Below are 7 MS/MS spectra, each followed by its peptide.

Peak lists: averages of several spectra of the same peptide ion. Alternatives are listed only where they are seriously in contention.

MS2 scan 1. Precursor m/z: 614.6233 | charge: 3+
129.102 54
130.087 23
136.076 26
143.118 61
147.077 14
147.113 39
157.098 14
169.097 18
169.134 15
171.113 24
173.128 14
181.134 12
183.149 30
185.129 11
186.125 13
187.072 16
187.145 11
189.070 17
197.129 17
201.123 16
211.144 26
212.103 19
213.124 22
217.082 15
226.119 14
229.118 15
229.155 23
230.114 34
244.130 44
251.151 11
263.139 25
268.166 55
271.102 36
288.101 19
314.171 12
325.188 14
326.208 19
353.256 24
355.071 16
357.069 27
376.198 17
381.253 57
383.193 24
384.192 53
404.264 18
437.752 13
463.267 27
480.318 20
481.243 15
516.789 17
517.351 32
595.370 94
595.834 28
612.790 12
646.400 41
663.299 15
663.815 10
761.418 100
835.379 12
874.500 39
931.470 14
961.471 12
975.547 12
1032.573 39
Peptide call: SC(+57.02)MGLTGCGTIDELRTK 0.99
Bonds covered: 8 of 16
Order not shown by the fragments: S1-C8, R15-T16
Matched peaks:
y1-H2O+: 129.102
y1-NH3+: 130.087
y1+: 147.113
y3+: 404.264
y7++: 437.752
y9++: 516.789
y4+: 517.351
y5+: 646.400
y6+: 761.418
y7+: 874.500
y8+: 975.547
y9+: 1032.573

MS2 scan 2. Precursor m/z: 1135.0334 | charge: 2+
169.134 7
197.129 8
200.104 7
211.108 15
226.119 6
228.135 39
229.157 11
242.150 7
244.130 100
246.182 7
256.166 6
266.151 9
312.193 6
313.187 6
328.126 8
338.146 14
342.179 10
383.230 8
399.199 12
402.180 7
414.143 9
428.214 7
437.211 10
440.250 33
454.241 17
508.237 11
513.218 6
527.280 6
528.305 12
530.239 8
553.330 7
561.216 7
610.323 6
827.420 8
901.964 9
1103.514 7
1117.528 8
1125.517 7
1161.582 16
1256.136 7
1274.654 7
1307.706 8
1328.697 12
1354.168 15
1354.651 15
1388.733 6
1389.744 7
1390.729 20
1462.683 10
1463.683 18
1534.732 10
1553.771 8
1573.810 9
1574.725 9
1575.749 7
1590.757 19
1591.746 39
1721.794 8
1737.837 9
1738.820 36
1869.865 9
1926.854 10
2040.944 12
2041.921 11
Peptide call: VQNGMFGACLMGNAQLVADCVK 0.90
Bonds covered: 5 of 21
Order not shown by the fragments: V1-Q2, F6-C20, V21-K22
Matched peaks:
b2-NH3+: 211.108
b2+: 228.135
y2-NH3+: 229.157
y2+: 246.182
b3+: 342.179
b4+: 399.199
b5-NH3+: 513.218
b5+: 530.239
y16-NH3+: 1575.749
y20+: 2041.921

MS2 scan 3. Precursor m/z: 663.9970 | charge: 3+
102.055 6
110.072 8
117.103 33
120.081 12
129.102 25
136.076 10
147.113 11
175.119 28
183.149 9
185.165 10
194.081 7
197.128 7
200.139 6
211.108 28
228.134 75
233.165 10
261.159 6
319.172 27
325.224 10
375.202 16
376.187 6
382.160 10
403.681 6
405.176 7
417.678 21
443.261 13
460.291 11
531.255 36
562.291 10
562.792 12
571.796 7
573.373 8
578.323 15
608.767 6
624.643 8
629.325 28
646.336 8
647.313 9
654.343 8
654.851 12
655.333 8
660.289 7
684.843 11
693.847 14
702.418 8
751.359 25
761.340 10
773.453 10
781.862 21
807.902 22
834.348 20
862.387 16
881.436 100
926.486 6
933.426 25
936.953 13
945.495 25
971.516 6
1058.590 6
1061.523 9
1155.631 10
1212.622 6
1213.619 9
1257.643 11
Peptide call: VQF(+0.98)IDEPVKATTEPDGSR 0.99
Bonds covered: 13 of 17
Order not shown by the fragments: V1-Q2, P7-V8, P14-D15, G16-S17
Matched peaks:
immonium E: 102.055
immonium F: 120.081
y1+: 175.119
int. PV: 197.128
a2+: 200.139
b2-NH3+: 211.108
b2+: 228.134
y3+: 319.172
int. PVK: 325.224
b3+: 376.187
y5+: 531.255
y11-H2O++: 571.796
y12++: 629.325
y6+: 660.289
y13-H2O++: 684.843
y13++: 693.847
y14++: 751.359
y7+: 761.340
y15++: 807.902
y8+: 862.387
y9+: 933.426
y17-H2O++: 936.953
y10+: 1061.523
b11-NH3+: 1212.622
y12+: 1257.643

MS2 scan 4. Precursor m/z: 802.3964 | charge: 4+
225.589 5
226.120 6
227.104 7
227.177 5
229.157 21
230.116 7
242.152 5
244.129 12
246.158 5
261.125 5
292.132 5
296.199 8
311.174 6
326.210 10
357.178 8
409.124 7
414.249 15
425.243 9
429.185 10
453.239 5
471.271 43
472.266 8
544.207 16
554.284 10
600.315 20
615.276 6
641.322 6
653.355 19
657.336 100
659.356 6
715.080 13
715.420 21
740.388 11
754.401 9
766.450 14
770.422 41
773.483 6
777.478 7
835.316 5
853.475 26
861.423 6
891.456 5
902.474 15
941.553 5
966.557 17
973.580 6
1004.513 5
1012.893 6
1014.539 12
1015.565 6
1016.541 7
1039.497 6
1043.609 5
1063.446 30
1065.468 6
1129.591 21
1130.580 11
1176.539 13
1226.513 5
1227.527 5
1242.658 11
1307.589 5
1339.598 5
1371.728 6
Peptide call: LSPVVEEVLYPAMEDYQ(+0.98)LDIMIGEGPAAR 0.90
Bonds covered: 12 of 28
Order not shown by the fragments: L1-E7, P11-Q17, L18-D19, I20-M21, P26-A27, A28-R29
Matched peaks:
int. GPA: 226.120
y2+: 246.158
int. YP: 261.125
int. PVV: 296.199
int. IGEG: 357.178
y4+: 414.249
int. PVVE: 425.243
int. PAME: 429.185
y5+: 471.271
int. PAMED: 544.207
int. PVVEE: 554.284
y6+: 600.315
int. PVVEEV: 653.355
y7+: 657.336
b7+: 754.401
y8+: 770.422
b8+: 853.475
b9+: 966.557
y10+: 1014.539
y19++: 1039.497
y12+: 1242.658

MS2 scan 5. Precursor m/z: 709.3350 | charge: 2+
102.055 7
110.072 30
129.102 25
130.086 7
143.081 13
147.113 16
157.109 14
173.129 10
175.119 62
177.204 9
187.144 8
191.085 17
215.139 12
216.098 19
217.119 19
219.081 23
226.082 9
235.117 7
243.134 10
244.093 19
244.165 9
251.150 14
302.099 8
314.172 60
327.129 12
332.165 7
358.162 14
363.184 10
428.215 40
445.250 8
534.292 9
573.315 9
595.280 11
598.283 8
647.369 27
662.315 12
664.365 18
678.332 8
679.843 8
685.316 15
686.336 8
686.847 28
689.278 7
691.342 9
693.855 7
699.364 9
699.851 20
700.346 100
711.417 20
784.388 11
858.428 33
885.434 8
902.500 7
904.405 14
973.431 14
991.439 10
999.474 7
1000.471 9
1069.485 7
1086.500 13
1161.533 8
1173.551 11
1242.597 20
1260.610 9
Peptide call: SMLSNTVSSSNYK 0.99
Bonds covered: 8 of 12
Order not shown by the fragments: S1-M2, S9-Y12
Matched peaks:
y1-H2O+: 129.102
y1-NH3+: 130.086
y1+: 147.113
a2+: 191.085
b2+: 219.081
b3+: 332.165
y5+: 598.283
y6+: 685.316
y7+: 784.388
y8+: 885.434
y9+: 999.474
y9+ iso1: 1000.471
y10-NH3+: 1069.485
y10+: 1086.500

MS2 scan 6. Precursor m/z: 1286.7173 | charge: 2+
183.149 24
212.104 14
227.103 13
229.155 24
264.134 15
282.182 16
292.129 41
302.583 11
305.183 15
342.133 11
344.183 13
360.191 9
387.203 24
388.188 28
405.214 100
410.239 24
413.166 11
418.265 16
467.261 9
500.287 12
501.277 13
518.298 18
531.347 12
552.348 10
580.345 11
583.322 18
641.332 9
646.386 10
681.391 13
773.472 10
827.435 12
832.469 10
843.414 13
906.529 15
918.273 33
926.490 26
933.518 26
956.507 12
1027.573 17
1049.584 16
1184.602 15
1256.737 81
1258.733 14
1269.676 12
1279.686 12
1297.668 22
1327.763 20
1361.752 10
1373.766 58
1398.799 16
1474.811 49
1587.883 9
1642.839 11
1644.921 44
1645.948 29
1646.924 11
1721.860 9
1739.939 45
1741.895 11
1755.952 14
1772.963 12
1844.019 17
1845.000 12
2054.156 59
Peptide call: QYLLPLAQ(+0.98)GITPNIFELEILTGK 0.95
Bonds covered: 13 of 22
Order not shown by the fragments: Q1-Y2, P5-L6, A7-Q8, P12-I14, F15-E16, L17-E18, T21-K23
Matched peaks:
a2+: 264.134
int. PLA: 282.182
b2+: 292.129
y3+: 305.183
b3-H2O+: 387.203
b3-NH3+: 388.188
b3+: 405.214
y4+: 418.265
b4-H2O+: 500.287
b4-NH3+: 501.277
b4+: 518.298
y5+: 531.347
y7+: 773.472
y9+: 1049.584
b12-NH3+: 1279.686
y12+: 1373.766
y13+: 1474.811
y14+: 1587.883
y15+: 1644.921
y15+ iso1: 1645.948
y15+ iso2: 1646.924
y16-H2O+: 1755.952
y17+: 1845.000

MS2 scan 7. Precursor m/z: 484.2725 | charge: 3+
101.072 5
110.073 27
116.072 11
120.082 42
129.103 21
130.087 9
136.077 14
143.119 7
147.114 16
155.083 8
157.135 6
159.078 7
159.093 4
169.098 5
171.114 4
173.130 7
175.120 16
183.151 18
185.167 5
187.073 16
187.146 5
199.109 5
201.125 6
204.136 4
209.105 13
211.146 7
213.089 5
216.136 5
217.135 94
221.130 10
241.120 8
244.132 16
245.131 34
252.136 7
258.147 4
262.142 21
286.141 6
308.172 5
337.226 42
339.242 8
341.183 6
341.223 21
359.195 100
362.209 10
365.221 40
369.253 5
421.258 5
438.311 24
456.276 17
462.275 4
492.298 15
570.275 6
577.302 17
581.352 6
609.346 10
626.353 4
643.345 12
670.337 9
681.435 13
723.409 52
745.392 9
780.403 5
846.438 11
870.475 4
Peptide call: HAVIALTSIYGVGK with a sodium ion in place of a proton (+21.982 Da); the site is not settled 0.90
Matched peaks:
immonium H: 110.073
immonium Y: 136.077
y1+: 169.098
b2+: 209.105
b3+: 308.172
b4+: 421.258
b5+: 492.298
y7+: 745.392
y8+: 846.438

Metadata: Sample organism: Escherichia coli. These are HCD spectra.